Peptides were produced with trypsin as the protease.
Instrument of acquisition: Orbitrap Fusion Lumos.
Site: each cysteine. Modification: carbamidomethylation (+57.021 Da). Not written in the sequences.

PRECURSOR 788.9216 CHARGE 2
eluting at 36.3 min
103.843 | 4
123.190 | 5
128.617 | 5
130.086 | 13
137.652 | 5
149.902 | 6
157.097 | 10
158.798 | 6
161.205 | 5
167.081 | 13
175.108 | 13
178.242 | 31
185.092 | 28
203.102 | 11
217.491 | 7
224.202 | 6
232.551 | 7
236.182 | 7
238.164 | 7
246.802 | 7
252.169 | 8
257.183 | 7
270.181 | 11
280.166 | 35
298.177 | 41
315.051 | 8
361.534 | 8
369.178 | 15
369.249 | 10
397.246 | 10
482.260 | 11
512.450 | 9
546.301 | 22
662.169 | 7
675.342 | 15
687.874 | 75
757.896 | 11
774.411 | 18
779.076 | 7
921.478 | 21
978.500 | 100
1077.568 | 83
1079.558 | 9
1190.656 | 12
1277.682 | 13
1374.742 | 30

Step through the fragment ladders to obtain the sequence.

For precursor m/z 788.9216 and charge 2+: neutral mass 1575.829 Da.

The y ions, taken from the C-terminus, build up from water plus a proton (19.018):
y 546.301: +527.283 = a gap of unknown composition
y 675.342: +129.041 = E
y 774.411: +99.069 = V
y 921.478: +147.067 = F
y 978.500: +57.022 = G
y 1077.568: +99.068 = V
y 1190.656: +113.088 = L/I
y 1277.682: +87.026 = S
y 1374.742: +97.060 = P
From the end of the y ladder to the whole peptide (MH+): 202.09 = possibly A + M, or T + T (order not shown)

What the steps support is [gap 202.09]PSLVGFVE[gap 527.283]; they leave the rest open. L = Leu or Ile.

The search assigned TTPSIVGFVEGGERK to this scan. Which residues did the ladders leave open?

TT weighs 202.095, for the gap of 202.09.
GGERK weighs 527.282, for the gap of 527.283.
Calculated mass 1575.826 Da; observed 1575.829 Da.

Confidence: firm
Ions assigned: y1-NH3 (130.09), VG internal (157.10), a2 (175.11), b2-H2O (185.09), b2 (203.10), IVG internal (270.18), PSI-H2O internal (280.17), PSI internal (298.18), b4-H2O (369.18), PSIV internal (397.25), b5-H2O (482.26), y5 (546.30), y6 (675.34), y13++ (687.87), y7 (774.41), y8 (921.48), y9 (978.50), y10 (1077.57), y11 (1190.66), y12 (1277.68), y13 (1374.74)